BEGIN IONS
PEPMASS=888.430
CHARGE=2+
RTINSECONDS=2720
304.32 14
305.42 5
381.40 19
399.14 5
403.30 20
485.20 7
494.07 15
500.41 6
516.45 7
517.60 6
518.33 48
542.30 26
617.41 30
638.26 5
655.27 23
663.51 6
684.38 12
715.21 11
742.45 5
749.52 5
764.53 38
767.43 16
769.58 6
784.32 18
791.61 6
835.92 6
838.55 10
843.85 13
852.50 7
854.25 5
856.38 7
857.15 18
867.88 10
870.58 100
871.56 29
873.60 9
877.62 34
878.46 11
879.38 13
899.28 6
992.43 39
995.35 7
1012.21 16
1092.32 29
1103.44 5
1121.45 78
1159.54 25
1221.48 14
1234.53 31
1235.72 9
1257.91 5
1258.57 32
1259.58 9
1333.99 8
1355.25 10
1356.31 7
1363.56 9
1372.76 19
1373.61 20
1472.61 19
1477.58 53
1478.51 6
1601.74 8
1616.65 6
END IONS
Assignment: (cam)-LQNEIEDLM(ox)VDVER (prob. 70%)
Neutral mass: 1774.845 Da
Peak identities: 304.32 [y2] | 403.30 [y3] | 500.41 [y4-H2O] | 518.33 [y4] | 542.30 [b4] | 617.41 [y5] | 638.26 [b5-NH3] | 655.27 [b5] | 764.53 [y6] | 767.43 [b6-NH3] | 784.32 [b6] | 877.62 [y7] | 878.46 [y7 isotope] | 879.38 [precursor-H2O 2+] | 899.28 [b7] | 992.43 [y8] | 995.35 [b8-NH3] | 1103.44 [y9-H2O] | 1121.45 [y9] | 1159.54 [b9] | 1234.53 [y10] | 1235.72 [y10 isotope] | 1258.57 [b10] | 1259.58 [b10 isotope] | 1363.56 [y11] | 1373.61 [b11] | 1472.61 [b12] | 1477.58 [y12] | 1478.51 [y12 isotope] | 1601.74 [b13]

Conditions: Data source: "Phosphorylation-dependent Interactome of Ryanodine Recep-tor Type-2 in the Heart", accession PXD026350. The analysed material came from Mus musculus. Recorded for this sample: material: heart ventricle lysate; treatment: no antibody (beads only). Digest: trypsin. The fragmentation method was CID, and the measurements were made on LTQ Orbitrap Discovery. Fragment m/z values are accurate only to about 0.5.